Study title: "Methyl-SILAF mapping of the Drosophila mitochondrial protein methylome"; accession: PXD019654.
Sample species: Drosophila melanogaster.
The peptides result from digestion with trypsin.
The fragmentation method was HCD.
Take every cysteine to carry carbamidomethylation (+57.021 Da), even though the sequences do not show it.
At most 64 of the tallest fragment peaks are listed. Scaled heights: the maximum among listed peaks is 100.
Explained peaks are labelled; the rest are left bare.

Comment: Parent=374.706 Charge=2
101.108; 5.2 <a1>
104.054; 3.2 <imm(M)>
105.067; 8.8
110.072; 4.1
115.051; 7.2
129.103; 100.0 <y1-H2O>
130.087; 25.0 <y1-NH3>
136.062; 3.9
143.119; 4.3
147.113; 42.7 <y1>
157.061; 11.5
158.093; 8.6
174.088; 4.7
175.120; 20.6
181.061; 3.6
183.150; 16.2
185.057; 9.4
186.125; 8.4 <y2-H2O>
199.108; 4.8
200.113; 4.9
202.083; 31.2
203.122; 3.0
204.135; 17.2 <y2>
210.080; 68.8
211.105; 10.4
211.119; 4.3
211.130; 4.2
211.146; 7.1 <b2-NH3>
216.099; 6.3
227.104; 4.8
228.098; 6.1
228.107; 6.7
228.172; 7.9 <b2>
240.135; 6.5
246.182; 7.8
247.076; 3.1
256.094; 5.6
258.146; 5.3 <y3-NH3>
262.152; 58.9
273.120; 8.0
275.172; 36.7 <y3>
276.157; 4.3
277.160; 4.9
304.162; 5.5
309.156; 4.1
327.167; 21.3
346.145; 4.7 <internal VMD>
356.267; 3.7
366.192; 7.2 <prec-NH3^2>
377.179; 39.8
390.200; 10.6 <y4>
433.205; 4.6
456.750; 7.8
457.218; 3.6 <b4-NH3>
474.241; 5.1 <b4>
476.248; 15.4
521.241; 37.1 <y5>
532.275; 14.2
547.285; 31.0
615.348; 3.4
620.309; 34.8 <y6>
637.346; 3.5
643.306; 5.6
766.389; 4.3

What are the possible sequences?
KVMDAGK (confidence 0.99)
Likely also present: SNAVDSR/2 at m/z 374.68, with 175.120 = y1 | 202.083 = b2 | 262.152 = y2 | 273.120 = b3 | 377.179 = y3 | 476.248 = y4 | 547.285 = y5